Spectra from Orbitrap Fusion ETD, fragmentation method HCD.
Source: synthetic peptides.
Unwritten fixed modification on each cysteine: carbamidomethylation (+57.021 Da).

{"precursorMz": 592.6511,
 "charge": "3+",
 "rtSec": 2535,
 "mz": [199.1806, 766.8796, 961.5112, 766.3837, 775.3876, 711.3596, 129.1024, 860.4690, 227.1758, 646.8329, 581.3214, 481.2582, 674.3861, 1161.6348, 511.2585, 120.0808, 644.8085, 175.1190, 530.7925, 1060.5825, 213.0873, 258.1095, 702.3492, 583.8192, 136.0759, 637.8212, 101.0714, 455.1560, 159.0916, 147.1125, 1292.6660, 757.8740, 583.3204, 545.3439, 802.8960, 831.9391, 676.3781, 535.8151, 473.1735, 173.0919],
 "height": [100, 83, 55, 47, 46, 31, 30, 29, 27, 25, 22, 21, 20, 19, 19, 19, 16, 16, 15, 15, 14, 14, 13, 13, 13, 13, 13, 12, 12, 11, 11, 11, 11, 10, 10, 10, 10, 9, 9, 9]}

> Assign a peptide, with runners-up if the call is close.
LIQEMTVTWEEKLR
P(correct): 0.99
Next best: none

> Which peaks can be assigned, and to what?
101.0714 -> imm(Q), 159.0916 -> imm(W), 175.1190 -> y1+, 199.1806 -> a2+, 227.1758 -> b2+, 258.1095 -> internal-QE, 481.2582 -> y7++, 530.7925 -> y8++, 545.3439 -> y4+, 581.3214 -> y9++, 646.8329 -> y10++, 674.3861 -> y5+, 702.3492 -> y11-H2O++, 711.3596 -> y11++, 766.3837 -> y12-H2O++, 766.8796 -> y12-NH3++, 775.3876 -> y12++, 831.9391 -> y13++, 860.4690 -> y6+, 961.5112 -> y7+, 1060.5825 -> y8+, 1161.6348 -> y9+, 1292.6660 -> y10+

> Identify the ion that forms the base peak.
The ion at m/z 199.1806 is a2+, corresponding to the first 2 residues (LI), charge 1+, minus CO.

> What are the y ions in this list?
y1, y4, y5, y6, y7, y8, y9, y10, y11, y12 and y13.

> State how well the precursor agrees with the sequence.
The expected m/z is 592.6502, making the error +1.5 ppm.